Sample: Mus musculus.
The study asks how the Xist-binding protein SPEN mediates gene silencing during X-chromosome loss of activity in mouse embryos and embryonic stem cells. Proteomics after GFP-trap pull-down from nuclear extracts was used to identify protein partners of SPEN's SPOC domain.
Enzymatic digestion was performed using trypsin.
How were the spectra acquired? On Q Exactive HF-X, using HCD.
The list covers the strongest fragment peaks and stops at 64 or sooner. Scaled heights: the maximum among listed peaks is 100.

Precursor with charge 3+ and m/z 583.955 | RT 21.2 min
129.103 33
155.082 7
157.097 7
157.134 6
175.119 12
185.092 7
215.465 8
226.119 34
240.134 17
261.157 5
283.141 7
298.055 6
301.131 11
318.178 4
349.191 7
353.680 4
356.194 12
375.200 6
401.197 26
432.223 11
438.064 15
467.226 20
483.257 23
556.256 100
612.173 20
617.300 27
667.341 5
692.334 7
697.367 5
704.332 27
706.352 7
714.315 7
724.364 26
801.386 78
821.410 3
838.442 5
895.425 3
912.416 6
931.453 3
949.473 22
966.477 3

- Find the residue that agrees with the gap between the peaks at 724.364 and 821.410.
  The gap comes to 97.046. The residue that fits is proline (P), residue mass 97.053.

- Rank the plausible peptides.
  KEPQPSGPQPSGGAGGGGGK
Confidence: 0.99
Alternatives: none

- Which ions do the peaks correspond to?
  129.103 y1-H2O
155.082 int(GP)
157.097 int(PS-CO)
185.092 int(PS)
226.119 int(PQ)
240.134 b2-H2O
261.157 y3
283.141 int(GPQ)
318.178 y4
353.680 b7-H2O++
375.200 y5
401.197 y11++
432.223 y6
467.226 int(PQPSG)
483.257 b4
617.300 y9
667.341 b6
704.332 y10
706.352 b7-H2O
724.364 b7
801.386 y11
821.410 b8
912.416 y12-NH3
949.473 b9

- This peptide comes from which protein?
  Mitochondrial inner membrane m-AAA protease component AFG3L2 (Afg3l2, Q8JZQ2), residues 97 to 116.

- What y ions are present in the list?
  y3, y4, y5, y6, y9, y10 and y11.

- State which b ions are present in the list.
  b4, b6, b7, b8 and b9.